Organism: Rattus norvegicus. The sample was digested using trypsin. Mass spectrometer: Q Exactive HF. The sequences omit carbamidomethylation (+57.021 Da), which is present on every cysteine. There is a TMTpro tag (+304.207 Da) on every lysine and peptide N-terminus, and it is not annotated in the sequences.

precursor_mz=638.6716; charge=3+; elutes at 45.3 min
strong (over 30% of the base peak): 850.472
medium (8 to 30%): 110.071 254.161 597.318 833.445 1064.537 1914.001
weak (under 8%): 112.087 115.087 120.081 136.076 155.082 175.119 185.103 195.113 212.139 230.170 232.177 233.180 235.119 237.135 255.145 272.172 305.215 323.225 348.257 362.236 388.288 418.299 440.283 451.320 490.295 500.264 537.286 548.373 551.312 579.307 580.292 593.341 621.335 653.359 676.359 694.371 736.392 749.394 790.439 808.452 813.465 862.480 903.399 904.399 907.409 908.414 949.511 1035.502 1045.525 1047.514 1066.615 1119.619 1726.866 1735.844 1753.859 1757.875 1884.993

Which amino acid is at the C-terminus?
Arginine, R.

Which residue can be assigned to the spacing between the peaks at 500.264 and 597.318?
For a gap of 97.054, the match is proline (P), with residue mass 97.053.

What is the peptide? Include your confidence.
GQMQISDPRPPMPR
Assignment confidence: 99%

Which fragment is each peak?
y1 175.119; y2 272.172; y4 500.264; y5 597.318; y7 850.472; b1 362.236; b2 490.295; b3 621.335; b4 749.394; b5 862.480; b6 949.511; b7 1064.537; y2-H2O 254.161; y2-NH3 255.145; y5-NH3 580.292; y6-NH3 736.392; y7-NH3 833.445; y9-NH3 1035.502; b7-NH3 1047.514; a3 593.341; parent 1914.001; int PP 195.113; int PRPPM 579.307; int PRPPMP 676.359; imm R-NH3 112.087; tag ion 305.215

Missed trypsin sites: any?
No site was missed.

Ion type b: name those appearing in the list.
b1, b2, b3, b4, b5, b6 and b7.

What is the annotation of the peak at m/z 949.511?
m/z 949.511 is assigned as b6, that is, the first 6 residues (GQMQIS), charge 1+.

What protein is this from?
Cleavage stimulation factor subunit 2, tau variant (Cstf2t, A0ABK0L6W5), residues 314 to 327.